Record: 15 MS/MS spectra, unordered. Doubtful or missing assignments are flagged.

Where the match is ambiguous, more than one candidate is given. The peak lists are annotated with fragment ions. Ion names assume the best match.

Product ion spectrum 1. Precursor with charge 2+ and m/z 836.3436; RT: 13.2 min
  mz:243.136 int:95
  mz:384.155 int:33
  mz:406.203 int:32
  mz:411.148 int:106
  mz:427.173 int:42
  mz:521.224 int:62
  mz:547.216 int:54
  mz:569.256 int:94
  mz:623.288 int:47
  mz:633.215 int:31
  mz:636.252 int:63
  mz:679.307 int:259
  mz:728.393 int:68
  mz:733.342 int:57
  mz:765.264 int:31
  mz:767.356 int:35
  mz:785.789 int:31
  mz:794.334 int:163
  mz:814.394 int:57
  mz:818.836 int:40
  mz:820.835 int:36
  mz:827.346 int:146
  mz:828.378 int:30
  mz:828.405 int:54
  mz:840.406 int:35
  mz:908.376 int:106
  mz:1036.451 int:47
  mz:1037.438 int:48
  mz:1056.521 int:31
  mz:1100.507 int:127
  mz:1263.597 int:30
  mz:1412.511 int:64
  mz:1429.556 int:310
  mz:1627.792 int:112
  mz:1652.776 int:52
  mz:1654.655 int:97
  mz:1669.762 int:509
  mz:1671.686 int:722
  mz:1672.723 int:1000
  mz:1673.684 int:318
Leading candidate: none found

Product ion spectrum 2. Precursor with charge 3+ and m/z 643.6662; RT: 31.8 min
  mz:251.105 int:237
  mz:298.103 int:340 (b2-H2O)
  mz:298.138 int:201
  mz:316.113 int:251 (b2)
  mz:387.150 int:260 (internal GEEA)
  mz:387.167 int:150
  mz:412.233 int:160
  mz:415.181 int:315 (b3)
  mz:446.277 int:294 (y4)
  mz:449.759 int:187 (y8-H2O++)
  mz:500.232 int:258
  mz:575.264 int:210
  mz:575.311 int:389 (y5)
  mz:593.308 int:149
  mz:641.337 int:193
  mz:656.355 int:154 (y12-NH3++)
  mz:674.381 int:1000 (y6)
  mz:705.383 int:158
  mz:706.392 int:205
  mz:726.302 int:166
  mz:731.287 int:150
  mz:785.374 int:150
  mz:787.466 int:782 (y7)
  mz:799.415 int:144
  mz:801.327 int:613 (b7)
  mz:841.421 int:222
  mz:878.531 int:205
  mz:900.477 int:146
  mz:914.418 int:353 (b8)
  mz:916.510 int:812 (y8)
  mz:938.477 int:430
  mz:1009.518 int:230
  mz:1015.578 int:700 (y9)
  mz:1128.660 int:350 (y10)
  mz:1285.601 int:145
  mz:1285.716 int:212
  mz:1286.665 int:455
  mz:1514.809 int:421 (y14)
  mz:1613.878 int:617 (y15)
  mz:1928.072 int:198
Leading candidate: [Carbamidomethyl]-EEVGEEAIVELVENGKK
Estimated confidence: tentative
Alternatives: EE[Carbamidomethyl]VGEEAIVELVENGKK [speculative]
These differ only in where the modification sits.

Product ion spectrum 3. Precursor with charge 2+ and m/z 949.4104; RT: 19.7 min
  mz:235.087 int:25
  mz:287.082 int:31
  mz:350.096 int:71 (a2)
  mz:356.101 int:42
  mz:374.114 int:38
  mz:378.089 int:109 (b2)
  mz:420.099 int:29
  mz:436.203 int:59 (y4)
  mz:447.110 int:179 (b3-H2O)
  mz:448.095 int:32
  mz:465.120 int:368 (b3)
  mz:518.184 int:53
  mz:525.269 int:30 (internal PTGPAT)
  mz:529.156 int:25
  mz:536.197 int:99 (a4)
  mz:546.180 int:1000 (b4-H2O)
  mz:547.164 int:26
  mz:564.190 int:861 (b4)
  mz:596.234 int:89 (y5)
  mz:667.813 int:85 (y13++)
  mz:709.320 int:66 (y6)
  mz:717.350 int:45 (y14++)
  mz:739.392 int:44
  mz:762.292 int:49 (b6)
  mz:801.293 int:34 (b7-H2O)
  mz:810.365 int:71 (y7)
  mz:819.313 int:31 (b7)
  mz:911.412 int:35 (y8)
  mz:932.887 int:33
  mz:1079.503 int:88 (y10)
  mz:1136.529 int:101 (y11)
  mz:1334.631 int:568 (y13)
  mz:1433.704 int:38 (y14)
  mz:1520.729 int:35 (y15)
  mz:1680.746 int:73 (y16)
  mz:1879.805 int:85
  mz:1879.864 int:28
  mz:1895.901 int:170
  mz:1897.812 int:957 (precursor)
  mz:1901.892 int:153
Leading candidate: [Carbamidomethyl]-C[Carbamidomethyl]C[Carbamidomethyl]SVPTGPATTIC[Carbamidomethyl]SSDK
Estimated confidence: good
Calculated mass: 1896.8016 Da | Share of listed intensity explained: 86%

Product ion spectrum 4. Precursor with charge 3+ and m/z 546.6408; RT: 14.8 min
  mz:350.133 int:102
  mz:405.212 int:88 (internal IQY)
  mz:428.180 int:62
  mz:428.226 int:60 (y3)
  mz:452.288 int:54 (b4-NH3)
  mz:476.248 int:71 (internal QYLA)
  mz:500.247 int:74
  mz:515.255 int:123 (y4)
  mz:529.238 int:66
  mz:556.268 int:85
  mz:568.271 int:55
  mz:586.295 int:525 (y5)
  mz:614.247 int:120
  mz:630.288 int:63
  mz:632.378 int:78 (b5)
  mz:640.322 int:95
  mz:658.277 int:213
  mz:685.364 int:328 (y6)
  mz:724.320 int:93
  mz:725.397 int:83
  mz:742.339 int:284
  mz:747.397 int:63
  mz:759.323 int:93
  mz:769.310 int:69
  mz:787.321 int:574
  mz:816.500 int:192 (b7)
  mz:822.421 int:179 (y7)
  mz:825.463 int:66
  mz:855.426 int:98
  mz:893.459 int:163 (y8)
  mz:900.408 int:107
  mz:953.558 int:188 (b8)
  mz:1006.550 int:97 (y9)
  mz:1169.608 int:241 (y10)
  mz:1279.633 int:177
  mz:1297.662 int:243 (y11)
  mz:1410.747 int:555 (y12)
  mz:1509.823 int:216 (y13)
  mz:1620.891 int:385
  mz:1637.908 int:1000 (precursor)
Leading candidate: KVIQYLAHVASSH[Carbamidomethyl]K
Estimated confidence: fair

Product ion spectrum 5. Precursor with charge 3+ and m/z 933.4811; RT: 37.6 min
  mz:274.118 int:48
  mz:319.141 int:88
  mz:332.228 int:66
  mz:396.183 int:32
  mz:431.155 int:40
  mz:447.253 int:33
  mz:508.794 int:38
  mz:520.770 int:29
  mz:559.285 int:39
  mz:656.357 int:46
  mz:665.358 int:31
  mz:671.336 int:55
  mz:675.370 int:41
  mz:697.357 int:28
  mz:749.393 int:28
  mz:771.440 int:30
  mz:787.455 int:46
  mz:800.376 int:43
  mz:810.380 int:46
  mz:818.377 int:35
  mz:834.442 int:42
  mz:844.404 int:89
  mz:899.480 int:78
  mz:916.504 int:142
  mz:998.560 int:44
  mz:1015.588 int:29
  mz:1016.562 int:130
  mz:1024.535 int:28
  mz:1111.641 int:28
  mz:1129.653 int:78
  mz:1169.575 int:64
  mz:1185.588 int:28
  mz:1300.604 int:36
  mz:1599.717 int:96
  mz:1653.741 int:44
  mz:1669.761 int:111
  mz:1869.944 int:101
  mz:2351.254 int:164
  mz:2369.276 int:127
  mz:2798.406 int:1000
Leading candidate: unassigned

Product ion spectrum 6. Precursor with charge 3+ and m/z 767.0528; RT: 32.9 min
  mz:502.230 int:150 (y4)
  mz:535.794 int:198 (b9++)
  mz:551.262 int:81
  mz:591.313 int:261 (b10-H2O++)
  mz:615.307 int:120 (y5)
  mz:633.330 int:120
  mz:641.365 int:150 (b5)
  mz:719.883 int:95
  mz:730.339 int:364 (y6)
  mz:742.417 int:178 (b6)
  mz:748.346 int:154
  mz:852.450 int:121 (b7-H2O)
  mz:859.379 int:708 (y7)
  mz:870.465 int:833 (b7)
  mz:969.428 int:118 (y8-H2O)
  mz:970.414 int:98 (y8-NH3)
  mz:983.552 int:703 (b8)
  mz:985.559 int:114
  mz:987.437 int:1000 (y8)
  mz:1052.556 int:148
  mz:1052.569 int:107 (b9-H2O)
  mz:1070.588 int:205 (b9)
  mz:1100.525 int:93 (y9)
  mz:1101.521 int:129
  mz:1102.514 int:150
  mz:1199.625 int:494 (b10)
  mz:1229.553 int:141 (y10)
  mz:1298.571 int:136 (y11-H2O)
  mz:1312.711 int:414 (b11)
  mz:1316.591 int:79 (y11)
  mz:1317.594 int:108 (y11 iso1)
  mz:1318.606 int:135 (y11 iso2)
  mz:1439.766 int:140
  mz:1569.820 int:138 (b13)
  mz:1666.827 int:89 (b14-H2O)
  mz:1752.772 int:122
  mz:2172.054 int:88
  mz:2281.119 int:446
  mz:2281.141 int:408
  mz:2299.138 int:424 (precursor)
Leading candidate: IRELETQISELQEDLES[Dehydrated]ER
Estimated confidence: speculative
Alternatives: IRELETQISELQEDLE[Dehydrated]SER [speculative]; IRELETQISELQEDLESE[Dehydrated]R [speculative]; IRELETQISELQED[Dehydrated]LESER [speculative]
These differ only in where the modification sits.

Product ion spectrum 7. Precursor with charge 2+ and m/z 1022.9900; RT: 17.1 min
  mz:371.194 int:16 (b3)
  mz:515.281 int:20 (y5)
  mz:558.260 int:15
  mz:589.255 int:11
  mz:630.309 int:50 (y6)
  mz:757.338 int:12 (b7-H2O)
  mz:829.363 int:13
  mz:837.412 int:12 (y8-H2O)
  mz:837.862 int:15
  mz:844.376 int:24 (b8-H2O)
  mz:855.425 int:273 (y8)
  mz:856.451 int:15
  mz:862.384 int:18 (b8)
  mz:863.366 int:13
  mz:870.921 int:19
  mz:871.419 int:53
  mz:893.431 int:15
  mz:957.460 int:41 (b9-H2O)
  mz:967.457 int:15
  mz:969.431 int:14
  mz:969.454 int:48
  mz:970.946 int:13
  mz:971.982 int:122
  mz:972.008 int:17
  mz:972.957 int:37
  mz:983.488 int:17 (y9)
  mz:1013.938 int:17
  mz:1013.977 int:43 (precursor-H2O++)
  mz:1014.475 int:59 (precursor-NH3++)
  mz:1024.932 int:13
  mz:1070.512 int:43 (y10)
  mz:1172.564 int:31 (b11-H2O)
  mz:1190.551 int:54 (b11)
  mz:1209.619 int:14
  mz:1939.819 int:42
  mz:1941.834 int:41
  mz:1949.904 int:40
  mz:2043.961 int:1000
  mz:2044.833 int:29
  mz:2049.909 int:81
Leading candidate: LQETSDTSLSQPQN[Deamidated]GDVPK
Estimated confidence: good
Calculated mass: 2043.9597 Da | Share of listed intensity explained: 29%

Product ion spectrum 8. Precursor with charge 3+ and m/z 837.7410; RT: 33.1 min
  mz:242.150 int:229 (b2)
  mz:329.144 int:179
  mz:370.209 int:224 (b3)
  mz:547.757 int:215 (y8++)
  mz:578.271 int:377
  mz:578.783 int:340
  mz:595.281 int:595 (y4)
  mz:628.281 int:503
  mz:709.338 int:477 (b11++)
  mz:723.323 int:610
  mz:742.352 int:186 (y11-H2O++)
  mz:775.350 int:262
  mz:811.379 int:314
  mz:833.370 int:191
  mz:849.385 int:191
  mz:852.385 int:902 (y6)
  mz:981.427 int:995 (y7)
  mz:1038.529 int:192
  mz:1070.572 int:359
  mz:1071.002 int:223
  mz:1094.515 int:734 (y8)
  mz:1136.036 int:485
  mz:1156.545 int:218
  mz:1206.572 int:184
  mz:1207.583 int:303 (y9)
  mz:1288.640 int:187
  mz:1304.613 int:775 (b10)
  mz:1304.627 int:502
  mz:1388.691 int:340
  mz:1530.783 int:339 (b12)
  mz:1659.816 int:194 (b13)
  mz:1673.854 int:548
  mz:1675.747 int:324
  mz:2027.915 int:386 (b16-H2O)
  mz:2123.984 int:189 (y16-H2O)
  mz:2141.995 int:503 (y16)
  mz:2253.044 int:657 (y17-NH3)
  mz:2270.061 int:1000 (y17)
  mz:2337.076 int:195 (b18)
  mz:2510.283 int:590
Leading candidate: LQQLFNHT[Formyl]M[Oxidation]FILEQEEYQR
Estimated confidence: speculative

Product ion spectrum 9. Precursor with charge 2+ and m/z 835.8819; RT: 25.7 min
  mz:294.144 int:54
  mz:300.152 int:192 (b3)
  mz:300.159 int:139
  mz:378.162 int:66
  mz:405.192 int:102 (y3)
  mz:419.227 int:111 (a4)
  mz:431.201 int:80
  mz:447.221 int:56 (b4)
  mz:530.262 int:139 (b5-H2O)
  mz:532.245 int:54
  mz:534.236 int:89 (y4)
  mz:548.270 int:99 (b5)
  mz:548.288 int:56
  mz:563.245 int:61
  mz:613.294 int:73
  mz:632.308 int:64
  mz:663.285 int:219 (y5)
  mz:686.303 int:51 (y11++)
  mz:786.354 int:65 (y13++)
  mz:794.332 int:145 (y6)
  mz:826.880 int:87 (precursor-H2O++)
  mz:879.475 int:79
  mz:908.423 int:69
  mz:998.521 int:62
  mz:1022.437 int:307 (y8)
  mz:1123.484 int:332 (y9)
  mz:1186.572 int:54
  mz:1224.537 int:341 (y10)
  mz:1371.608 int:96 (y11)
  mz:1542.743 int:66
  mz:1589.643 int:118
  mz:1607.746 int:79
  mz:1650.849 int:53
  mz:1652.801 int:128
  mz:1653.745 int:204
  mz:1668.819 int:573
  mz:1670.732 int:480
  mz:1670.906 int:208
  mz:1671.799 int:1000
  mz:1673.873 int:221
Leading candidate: VAEFTTN[Deamidated]LMEEEEK
Estimated confidence: good
Calculated mass: 1669.7393 Da | Share of listed intensity explained: 38%

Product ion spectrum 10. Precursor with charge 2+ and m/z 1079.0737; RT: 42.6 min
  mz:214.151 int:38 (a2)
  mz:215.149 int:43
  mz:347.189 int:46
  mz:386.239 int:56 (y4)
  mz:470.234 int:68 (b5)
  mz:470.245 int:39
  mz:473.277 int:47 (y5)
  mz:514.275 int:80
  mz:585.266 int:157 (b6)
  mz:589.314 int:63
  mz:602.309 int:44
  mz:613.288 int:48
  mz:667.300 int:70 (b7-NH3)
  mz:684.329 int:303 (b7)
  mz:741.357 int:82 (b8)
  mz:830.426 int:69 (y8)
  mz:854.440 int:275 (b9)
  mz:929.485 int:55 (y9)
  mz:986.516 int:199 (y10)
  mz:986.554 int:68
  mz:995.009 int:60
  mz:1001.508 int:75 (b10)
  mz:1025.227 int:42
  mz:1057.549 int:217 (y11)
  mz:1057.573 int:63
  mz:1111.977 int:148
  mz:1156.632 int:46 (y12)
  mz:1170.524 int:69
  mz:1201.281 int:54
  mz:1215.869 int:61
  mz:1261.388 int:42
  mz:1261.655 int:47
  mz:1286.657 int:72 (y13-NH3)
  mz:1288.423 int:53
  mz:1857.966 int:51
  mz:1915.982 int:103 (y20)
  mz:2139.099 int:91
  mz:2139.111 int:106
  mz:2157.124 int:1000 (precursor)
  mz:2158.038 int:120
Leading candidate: [Carbamidomethyl]-LAGGNDVGIFVAGVLEDSPAAK
Estimated confidence: fair

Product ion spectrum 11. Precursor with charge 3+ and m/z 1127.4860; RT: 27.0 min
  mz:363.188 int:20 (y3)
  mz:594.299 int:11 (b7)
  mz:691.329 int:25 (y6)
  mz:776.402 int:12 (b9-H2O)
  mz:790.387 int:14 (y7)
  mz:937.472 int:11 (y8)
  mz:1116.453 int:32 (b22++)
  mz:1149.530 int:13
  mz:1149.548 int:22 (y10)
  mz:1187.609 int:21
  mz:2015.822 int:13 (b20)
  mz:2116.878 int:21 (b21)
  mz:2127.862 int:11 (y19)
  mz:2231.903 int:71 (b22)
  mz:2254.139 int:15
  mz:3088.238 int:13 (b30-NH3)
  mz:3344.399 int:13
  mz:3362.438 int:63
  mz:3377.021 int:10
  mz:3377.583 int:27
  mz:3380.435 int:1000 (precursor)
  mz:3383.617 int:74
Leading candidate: ASAGHAVSITQDDGGADDW[Dioxidation]ETDPDFVNDVSEK
Estimated confidence: speculative

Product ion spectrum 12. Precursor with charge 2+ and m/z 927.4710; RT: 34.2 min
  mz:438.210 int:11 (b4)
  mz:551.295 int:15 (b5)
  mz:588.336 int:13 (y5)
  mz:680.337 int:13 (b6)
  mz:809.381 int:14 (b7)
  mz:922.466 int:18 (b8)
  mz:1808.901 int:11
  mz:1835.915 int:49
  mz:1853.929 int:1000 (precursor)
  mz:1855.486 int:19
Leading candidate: H[Carbamidomethyl]ATALEELSEQLEQAK
Estimated confidence: speculative
Alternatives: [Carbamidomethyl]-HATALEELSEQLEQAK [speculative]
These differ only in where the modification sits.

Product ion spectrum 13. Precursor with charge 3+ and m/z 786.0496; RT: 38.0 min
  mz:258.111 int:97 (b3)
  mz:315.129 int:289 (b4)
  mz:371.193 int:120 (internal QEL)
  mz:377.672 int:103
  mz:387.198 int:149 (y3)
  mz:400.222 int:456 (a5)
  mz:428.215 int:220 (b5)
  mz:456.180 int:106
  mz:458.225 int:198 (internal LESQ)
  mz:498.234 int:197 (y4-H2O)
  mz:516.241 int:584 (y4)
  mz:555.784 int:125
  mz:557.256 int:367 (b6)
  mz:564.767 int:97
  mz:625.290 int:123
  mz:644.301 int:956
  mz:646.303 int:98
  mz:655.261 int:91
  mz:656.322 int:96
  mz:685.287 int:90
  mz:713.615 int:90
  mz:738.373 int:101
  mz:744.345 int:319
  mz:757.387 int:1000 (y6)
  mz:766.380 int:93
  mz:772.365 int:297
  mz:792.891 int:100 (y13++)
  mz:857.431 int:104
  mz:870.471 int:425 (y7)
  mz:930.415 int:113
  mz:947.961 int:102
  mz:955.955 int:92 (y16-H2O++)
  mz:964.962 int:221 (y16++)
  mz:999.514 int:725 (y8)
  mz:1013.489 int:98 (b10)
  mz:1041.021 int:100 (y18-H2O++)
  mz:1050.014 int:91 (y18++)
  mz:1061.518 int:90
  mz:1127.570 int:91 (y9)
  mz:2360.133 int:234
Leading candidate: DAAGLESQLQDTQELLQEET[Dehydrated]R
Estimated confidence: tentative
Alternatives: DAAGLESQLQDTQELLQEE[Dehydrated]TR [speculative]; DAAGLESQLQDTQELLQE[Dehydrated]ETR [speculative]
These differ only in where the modification sits.

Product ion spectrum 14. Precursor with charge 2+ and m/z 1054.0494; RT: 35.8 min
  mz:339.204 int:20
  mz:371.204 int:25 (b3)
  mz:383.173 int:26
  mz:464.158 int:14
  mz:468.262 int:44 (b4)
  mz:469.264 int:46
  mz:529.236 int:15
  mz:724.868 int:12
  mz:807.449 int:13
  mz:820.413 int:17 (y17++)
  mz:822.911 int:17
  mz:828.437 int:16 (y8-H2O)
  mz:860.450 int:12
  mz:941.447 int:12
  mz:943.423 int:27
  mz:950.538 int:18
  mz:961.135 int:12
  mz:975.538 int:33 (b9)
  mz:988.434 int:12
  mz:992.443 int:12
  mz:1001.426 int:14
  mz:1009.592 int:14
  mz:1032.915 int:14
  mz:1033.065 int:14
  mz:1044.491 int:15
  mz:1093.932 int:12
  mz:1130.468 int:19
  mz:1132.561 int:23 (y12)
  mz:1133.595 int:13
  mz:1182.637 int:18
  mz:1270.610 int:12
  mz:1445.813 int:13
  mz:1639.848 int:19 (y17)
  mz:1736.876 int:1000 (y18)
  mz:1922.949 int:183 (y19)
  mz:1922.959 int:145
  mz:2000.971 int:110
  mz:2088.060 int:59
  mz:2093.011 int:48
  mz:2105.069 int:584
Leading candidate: IAWPPPAELGGS[Formyl]GSALEEGIK
Estimated confidence: speculative
Alternatives: IAWPPPAELGGSGS[Formyl]ALEEGIK [speculative]
These differ only in where the modification sits.

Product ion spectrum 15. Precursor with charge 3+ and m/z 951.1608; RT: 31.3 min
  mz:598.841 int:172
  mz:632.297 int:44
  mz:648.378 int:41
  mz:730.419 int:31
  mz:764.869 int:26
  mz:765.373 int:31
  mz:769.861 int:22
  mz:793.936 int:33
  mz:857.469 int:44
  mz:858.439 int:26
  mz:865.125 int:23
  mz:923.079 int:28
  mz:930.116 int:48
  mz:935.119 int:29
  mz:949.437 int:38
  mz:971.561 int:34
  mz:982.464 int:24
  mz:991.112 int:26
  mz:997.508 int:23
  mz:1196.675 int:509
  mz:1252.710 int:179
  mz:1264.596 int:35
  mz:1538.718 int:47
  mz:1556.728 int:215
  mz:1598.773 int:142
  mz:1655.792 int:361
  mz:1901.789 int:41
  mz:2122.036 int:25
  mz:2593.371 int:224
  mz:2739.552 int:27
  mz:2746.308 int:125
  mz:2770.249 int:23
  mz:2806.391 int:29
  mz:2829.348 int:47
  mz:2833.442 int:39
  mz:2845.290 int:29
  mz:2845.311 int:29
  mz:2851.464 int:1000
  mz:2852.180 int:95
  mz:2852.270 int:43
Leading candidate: no peptide assigned

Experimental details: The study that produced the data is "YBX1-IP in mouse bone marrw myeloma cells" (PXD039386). Derived from Mus musculus. Proteins interacting with YBX1 were immunoprecipitated from total lysate of mouse bone marrow myeloma cells using a YBX1 antibody and identified by mass spectrometry. Sample conditions: material: bone marrow myeloma cells; treatment: immunoprecipitation with anti-YBX1 antibody; extract: YBX1 immunoprecipitate, in-gel trypsin digest. The peptides come from proteins digested with trypsin. Measured on Q Exactive HF (CID).